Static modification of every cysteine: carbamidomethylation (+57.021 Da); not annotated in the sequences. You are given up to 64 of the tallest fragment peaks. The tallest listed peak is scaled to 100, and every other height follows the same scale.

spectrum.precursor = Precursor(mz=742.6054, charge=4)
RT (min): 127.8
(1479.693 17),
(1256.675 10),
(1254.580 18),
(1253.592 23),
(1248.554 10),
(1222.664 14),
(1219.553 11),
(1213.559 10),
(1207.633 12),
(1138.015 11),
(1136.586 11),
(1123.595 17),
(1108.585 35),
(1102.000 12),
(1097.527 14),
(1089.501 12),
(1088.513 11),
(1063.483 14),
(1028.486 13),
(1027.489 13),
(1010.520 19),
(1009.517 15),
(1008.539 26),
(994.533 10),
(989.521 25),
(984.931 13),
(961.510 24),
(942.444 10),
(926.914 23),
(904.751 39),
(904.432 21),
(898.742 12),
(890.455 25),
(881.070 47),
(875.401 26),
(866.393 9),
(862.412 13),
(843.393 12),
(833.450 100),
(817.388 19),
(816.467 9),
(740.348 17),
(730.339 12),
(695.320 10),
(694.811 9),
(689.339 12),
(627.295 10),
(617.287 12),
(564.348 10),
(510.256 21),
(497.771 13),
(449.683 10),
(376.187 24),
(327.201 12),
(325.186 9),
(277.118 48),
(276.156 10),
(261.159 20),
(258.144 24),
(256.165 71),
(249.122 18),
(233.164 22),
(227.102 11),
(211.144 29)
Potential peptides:
1. AALAGGTTMIIDHVVPEPESSLTEAYEK with a calcium ion in place of two protons (+37.947 Da); the site is not settled 0.40
Observed mass: 2966.392 Da
Fragment assignments: y2 = 276.156; y4 = 510.256; y6 = 740.348; y9 = 1027.489; y11 = 1253.592; y11++ = 627.295; y13 = 1479.693; y19++ = 1097.527; y21++ = 1213.559; y24+++ = 881.070; y25+++ = 904.751; y26+++ = 942.444; b3 = 256.165; b4 = 327.201; b14++ = 695.320; y2-H2O = 258.144; y19-H2O++ = 1088.513; y9 M+1 = 1028.486

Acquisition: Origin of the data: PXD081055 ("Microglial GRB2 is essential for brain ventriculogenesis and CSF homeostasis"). Organism: Mus musculus. The study asks how loss of the adaptor protein GRB2 in microglia affects brain development and cerebrospinal fluid homeostasis. Whole brains from control (Grb2 fl/fl) mice and hydrocephalic mice with microglia-specific Grb2 deletion (Cx3cr1-Cre Grb2 fl/fl) were compared by label-free proteomics. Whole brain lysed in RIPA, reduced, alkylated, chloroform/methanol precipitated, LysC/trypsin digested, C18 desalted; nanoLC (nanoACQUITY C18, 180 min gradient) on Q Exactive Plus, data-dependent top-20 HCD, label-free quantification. The peptides result from digestion with trypsin. Note that the data were acquired on Q Exactive Plus with HCD fragmentation.